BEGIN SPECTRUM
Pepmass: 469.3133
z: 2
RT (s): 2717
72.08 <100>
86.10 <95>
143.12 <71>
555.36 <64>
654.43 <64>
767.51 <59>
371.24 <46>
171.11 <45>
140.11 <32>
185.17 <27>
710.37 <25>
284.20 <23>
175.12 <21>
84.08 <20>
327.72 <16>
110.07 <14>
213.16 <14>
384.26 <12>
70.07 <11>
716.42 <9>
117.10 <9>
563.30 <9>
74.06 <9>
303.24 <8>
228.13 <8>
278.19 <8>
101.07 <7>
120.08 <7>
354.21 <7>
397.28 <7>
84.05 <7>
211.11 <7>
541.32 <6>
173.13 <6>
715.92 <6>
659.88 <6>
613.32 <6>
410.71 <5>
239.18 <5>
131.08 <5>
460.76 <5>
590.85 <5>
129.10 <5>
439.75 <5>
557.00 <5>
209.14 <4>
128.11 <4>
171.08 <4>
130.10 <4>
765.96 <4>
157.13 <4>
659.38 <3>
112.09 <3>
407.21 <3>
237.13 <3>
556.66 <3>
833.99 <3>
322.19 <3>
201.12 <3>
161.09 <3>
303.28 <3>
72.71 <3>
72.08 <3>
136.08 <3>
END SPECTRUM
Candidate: AVIVK(prop)PVR [90%]
Theoretical neutral mass: 936.6120 Da; Intensity explained: 70%; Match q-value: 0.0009; Protein match: Transcription factor AP-4 (TFAP4, Q01664); Position in protein: 295-302; Species: Homo sapiens; Residues the ladder does not order: A1-V2, P6-V7
Fragment matches:
P immonium: 70.07
V immonium: 72.08
L/I immonium: 86.10
R-NH3 immonium: 112.09
a2+: 143.12
b2+: 171.11
y1+: 175.12
internal-VI-CO: 185.17
internal-VI: 213.16
y4++: 278.19
b3+: 284.20
y5++: 327.72
y3-NH3+: 354.21
y3+: 371.24
y6++: 384.26
internal-IVK(prop): 397.28
y4+: 555.36
y5+: 654.43
y6+: 767.51

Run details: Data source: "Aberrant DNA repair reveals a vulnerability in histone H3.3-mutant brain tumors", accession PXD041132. organism=Homo sapiens. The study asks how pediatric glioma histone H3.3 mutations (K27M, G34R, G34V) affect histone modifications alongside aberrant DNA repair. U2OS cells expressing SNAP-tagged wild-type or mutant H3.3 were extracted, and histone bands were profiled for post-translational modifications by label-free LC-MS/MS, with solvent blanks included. Recorded for this sample: strain: U2OS; material: cells (histone gel bands from total extract). Enzymatic digestion was performed using trypsin. Measured on Q Exactive HF (HCD).